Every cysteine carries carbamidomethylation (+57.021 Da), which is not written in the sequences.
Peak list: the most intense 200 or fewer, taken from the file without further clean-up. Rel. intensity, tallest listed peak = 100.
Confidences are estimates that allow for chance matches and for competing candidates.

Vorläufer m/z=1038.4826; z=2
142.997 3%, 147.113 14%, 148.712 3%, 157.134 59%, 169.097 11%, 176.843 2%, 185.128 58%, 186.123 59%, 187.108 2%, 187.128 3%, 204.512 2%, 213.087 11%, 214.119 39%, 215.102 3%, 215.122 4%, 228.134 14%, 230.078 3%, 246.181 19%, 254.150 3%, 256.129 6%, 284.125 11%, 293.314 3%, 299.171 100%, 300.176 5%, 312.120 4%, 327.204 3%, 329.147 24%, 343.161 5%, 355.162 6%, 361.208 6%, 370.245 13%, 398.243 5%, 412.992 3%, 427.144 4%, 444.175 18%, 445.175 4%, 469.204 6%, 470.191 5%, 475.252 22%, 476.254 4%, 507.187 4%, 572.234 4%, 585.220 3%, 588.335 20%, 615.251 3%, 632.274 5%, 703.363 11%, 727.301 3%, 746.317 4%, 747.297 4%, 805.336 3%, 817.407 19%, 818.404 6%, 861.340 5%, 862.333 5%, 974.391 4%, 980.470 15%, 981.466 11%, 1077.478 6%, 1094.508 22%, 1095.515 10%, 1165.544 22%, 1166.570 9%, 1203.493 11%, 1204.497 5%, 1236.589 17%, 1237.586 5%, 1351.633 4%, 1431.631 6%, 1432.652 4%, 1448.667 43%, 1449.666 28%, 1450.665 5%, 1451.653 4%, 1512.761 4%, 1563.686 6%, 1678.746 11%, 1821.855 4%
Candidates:
1. AINVDDPDAANYNDINDVK (confidence 0.99)
Modifications: none
Calculated monoisotopic mass: 2074.9443 Da
Precursor mass error: +3.0 ppm
Intensity explained: 84%
Cleavages seen: 16 of 18
From protein: Inorganic pyrophosphatase (PPA1, Q15181)
Precursor neutral mass: 2074.951 Da
Residues the ladder does not order: A1-I2, P7-D8
Fragment assignments: 299.171 -> b3, 157.134 -> a2, 186.123 -> NV-CO internal, 185.128 -> b2, 1448.667 -> y13, 214.119 -> NV internal, 1449.666 -> y13 isotope, 329.147 -> NVD internal, 1094.508 -> y9, 1165.544 -> y10, 475.252 -> y4, 588.335 -> y5, 246.181 -> y2, 817.407 -> y7, 444.175 -> NVDD internal, 1236.589 -> y11, 980.470 -> y8, 147.113 -> y1, 228.134 -> IN internal, 370.245 -> a4, 703.363 -> y6, 213.087 -> DP internal, 284.125 -> PDA internal, 981.466 -> y8 isotope, 1095.515 -> y9 isotope, 1431.631 -> y13-NH3, 355.162 -> PDAA internal, 469.204 -> PDAAN internal, 361.208 -> y3, 1077.478 -> y9-NH3, 818.404 -> y7 isotope, 1563.686 -> y14, 398.243 -> b4, 1450.665 -> y13 2nd isotope, 1237.586 -> y11 isotope, 300.176 -> b3 isotope, 343.161 -> NDI internal, 507.187 -> NYND internal, 215.122 -> NV internal isotope, 476.254 -> y4 isotope, 445.175 -> NVDD internal isotope, 215.102 -> VD internal, 327.204 -> INV internal, 187.128 -> NV-CO internal isotope, 230.078 -> ND internal, 187.108 -> VD-CO internal

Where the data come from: This sample is of Homo sapiens origin. Experimental condition: material: lung tissue; clinical group: lung squamous cell carcinoma tumor; method: label-free LC-MS/MS, Q Exactive, basic reversed-phase fractionation; fraction: bRPLC fraction 01. Ion dissociation was performed by HCD.